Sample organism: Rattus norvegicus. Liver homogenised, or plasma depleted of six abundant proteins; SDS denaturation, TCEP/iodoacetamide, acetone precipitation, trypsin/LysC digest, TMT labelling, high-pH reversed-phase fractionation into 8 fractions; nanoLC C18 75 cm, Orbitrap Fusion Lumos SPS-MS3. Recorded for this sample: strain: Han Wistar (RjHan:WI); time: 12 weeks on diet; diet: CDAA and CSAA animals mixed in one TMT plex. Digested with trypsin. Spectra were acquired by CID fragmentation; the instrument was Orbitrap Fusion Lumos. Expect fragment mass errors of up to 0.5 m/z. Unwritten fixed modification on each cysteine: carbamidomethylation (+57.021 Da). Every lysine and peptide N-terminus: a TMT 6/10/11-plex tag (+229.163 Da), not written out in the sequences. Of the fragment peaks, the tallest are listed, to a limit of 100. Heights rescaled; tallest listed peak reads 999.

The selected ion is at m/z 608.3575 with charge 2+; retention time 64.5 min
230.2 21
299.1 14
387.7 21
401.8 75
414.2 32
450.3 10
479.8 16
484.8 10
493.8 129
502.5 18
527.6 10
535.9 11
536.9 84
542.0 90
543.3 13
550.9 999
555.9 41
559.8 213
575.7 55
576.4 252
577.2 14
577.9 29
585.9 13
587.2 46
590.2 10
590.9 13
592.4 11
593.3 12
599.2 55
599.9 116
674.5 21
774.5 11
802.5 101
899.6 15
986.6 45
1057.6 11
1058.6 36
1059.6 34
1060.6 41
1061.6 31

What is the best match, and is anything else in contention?
SKQPSNP [highly likely, 95%]

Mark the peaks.
230.2 [y2], 414.2 [y4], 493.8 [b5(2+)], 550.9 [b6(2+)], 674.5 [b2], 774.5 [a3], 802.5 [b3], 986.6 [b5]

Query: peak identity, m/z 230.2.
mz=230.2; ion=y2; description=the last 2 residues (NP), charge 1+